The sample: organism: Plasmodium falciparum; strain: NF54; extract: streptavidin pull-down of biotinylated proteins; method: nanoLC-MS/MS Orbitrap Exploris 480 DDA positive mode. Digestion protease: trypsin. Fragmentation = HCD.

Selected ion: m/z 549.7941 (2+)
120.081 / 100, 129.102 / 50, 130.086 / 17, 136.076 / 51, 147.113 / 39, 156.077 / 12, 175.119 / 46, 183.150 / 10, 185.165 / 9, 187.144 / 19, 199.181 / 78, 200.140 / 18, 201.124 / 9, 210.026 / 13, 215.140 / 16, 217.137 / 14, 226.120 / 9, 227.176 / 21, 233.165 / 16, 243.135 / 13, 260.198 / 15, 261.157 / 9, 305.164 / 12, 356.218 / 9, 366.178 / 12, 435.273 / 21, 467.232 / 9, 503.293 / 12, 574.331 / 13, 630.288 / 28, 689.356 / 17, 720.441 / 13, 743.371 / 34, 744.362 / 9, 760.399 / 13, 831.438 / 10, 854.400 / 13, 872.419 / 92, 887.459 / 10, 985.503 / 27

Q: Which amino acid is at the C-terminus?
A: Residue: arginine (R).

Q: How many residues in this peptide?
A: Residue count: 8.

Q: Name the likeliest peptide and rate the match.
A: IIELYYER, probable, 90%

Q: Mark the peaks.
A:
mz,ion
136.08,imm(Y)
175.12,y(1)
199.18,a(2)
215.14,int. IE-CO
227.18,b(2)
243.14,int. IE
356.22,b(3)
467.23,y(3)
630.29,y(4)
743.37,y(5)
854.40,y(6)-H2O
872.42,y(6)
985.50,y(7)

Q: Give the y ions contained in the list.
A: y1, y3, y4, y5, y6 and y7.

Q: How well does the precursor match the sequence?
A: The mass error is -1.9 ppm, as the calculated m/z is 549.7951.

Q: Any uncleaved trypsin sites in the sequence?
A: None present.

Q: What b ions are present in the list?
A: b2 and b3.